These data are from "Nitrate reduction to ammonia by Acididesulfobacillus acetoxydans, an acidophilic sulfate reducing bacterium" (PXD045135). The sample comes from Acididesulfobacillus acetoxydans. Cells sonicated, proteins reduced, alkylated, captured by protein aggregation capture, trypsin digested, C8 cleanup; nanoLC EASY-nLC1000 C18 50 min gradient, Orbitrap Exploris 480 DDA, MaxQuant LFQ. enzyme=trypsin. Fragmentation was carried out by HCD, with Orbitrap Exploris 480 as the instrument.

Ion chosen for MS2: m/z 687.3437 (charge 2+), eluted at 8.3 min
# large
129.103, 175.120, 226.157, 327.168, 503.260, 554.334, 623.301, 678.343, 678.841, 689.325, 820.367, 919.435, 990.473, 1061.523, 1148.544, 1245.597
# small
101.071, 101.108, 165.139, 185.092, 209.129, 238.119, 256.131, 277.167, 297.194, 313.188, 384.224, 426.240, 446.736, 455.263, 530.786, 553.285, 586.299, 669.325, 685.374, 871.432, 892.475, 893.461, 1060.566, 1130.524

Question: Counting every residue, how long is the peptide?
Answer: It has 14 residues.

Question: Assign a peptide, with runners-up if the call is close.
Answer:
* KPSAAVMGEGAAER, probability 90%

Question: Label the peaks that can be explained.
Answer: 101.11 = a1; 175.12 = y1; 185.09 = PS internal; 209.13 = b2-NH3; 226.16 = b2; 238.12 = PSA-H2O internal; 256.13 = PSA internal; 313.19 = b3; 327.17 = PSAA internal; 384.22 = b4; 426.24 = PSAAV internal; 455.26 = b5; 503.26 = y5; 554.33 = b6; 623.30 = y13²⁺; 678.34 = prec-H2O²⁺; 678.84 = prec-NH3²⁺; 685.37 = b7; 689.33 = y7; 820.37 = y8; 871.43 = b9; 919.44 = y9; 990.47 = y10; 1130.52 = y12-H2O; 1148.54 = y12; 1245.60 = y13

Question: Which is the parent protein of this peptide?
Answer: Uncharacterized protein (DEACI_1332, A0A8S0Y2N3), residues 234 to 247.